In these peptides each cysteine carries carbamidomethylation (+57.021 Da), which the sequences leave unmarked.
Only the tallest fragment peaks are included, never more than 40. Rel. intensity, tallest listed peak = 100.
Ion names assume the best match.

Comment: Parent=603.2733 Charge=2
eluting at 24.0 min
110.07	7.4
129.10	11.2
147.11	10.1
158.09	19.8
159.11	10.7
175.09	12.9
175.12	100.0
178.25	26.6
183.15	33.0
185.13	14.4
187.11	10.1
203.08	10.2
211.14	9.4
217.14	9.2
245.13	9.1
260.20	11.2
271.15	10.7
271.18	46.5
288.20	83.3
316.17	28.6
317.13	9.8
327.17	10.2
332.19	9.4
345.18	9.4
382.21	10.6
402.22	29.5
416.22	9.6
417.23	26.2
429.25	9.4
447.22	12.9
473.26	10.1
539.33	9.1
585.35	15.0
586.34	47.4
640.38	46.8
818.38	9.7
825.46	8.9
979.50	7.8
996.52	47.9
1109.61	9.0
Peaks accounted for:
m/z 147.11: y1 +K
m/z 332.19: y3 +NA
m/z 447.22: y4 +D
m/z 818.38: y8
m/z 203.08: b2 +MA
m/z 317.13: b3 +N
m/z 129.10: y1-H2O
Proposed peptide: MANAGGAWDNAK (prob. 0.90)
Elemental formula: C50H76N16O17S
Theoretical neutral mass: 1204.5295 Da
Error: +2.1 ppm
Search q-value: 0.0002
Taxon: Moorella thermoacetica
Order taken from the database: M1-A2, G5-W8, N10-A11

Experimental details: The sample analysed here came from Moorella thermoacetica ATCC 39073. Sample conditions: strain: ATCC 39073. The protease here was trypsin. Mass spectrometer: Orbitrap Fusion Lumos. Fragmentation method: HCD.